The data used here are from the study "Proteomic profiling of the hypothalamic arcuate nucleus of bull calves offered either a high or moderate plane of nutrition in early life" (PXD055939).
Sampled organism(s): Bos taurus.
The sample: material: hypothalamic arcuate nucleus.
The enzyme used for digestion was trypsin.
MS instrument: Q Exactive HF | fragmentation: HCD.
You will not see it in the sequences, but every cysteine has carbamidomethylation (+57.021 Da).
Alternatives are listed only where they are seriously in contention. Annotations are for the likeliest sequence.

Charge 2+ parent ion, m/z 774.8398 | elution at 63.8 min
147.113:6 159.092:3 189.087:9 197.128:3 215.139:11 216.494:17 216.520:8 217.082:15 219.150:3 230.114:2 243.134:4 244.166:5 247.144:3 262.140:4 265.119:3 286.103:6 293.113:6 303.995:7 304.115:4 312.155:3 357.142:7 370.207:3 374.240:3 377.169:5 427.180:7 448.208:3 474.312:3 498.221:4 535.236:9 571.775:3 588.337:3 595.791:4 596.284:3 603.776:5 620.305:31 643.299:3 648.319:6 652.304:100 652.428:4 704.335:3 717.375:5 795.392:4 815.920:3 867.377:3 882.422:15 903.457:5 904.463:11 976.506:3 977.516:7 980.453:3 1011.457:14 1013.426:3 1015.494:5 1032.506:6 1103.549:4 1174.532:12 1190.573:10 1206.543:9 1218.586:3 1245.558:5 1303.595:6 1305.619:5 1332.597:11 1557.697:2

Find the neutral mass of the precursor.
The m/z less the proton mass (1.00728), all multiplied by 2, is 1547.665 Da.

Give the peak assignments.
* 147.113 = y1 +K
* 262.140 = y2 +D
* 377.169 = y3 +D
* 448.208 = y4 +A
* 535.236 = y5 +S
* 648.319 = y6 +L
* 795.392 = y7 +F
* 882.422 = y8 +S
* 1011.457 = y9 +E
* 1174.532 = y10 +Y
* 1245.558 = y11 +A
* 1332.597 = y12 +S
* 217.082 = b2 +SE
* 304.115 = b3 +S
* 286.103 = b3-H2O
* 357.142 = b4-H2O
* 189.087 = a2

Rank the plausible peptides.
SESAYESFLSADDK (0.99)